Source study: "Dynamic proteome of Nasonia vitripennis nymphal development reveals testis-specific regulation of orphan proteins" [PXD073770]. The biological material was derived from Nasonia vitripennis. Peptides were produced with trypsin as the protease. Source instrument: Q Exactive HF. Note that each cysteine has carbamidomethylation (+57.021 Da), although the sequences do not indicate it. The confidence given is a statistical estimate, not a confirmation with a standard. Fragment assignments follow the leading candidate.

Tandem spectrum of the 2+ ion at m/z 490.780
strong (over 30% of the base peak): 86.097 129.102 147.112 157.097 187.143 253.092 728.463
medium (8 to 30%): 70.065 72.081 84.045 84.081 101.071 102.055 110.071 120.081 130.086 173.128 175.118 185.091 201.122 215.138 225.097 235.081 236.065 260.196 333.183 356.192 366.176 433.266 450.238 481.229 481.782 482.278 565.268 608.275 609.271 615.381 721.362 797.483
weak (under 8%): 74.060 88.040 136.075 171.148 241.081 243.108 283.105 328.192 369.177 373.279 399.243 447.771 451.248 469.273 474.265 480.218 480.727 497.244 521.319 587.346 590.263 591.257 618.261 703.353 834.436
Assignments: 84.045 -> Q-NH3 immonium | 84.081 -> K-NH3 immonium | 86.097 -> L/I immonium | 88.040 -> a1 | 101.071 -> Q immonium | 110.071 -> H immonium | 129.102 -> y1-H2O | 130.086 -> y1-NH3 | 147.112 -> y1 | 225.097 -> a2 | 235.081 -> b2-H2O | 243.108 -> int NQ | 253.092 -> b2 | 260.196 -> y2 | 356.192 -> int INQ | 366.176 -> b3 | 373.279 -> y3 | 433.266 -> y7(2+) | 469.273 -> int INQL | 480.218 -> b4 | 590.263 -> b5-H2O | 591.257 -> b5-NH3 | 608.275 -> b5 | 615.381 -> y5 | 703.353 -> b6-H2O | 721.362 -> b6 | 728.463 -> y6 | 834.436 -> b7
Sequence: DHINQLLK
Estimated confidence: very high
Not ruled out: none close
Elemental formula: C43H73N13O13; Bonds covered: 7 of 7; Precursor neutral mass: 979.545 Da